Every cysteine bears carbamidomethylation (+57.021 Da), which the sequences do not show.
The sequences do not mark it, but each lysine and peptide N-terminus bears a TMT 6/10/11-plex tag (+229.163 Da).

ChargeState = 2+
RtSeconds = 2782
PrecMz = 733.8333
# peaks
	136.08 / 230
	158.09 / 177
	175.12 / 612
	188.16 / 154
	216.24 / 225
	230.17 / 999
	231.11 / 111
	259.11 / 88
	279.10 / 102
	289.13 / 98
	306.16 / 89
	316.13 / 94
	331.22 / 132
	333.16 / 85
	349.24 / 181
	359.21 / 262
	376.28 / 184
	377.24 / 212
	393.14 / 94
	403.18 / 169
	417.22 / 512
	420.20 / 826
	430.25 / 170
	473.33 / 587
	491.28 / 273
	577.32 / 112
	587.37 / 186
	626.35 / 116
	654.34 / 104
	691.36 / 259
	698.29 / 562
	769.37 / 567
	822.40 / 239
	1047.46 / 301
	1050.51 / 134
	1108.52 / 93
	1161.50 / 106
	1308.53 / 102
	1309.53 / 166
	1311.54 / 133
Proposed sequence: FNYDYDNMR - secure, 99%
Mods: only the fixed ones
Elemental formula: C62[13C]4H92N15[15N]O20S
Error: +1.5 ppm
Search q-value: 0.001
Source protein: Hemocyanin type 1 (A0A7R6RYX0)
Position in protein: 3193-3201
Residues whose order the peaks leave open: Y5-D6
Peak identities: {"175.12": "y1", "306.16": "y2", "420.20": "y3", "698.29": "y5", "377.24": "b1", "491.28": "b2", "654.34": "b3", "769.37": "b4", "1047.46": "b6", "1161.50": "b7", "158.09": "y1-NH3", "289.13": "y2-NH3", "403.18": "y3-NH3", "349.24": "a1", "626.35": "a3", "279.10": "internal YD", "393.14": "internal NYD", "136.08": "imm(Y)", "230.17": "whole tag"}

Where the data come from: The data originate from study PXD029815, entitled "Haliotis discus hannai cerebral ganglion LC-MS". organism=Haliotis discus hannai. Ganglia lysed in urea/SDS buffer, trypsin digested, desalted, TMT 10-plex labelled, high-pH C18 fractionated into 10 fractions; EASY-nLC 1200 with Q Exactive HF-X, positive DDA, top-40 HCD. Sample details: run type: fraction series; material: cerebral ganglion; time of day: 00:00 (group D) and 12:00 (group L) mixed in TMT set. The peptides come from proteins digested with trypsin. Fragmentation: HCD.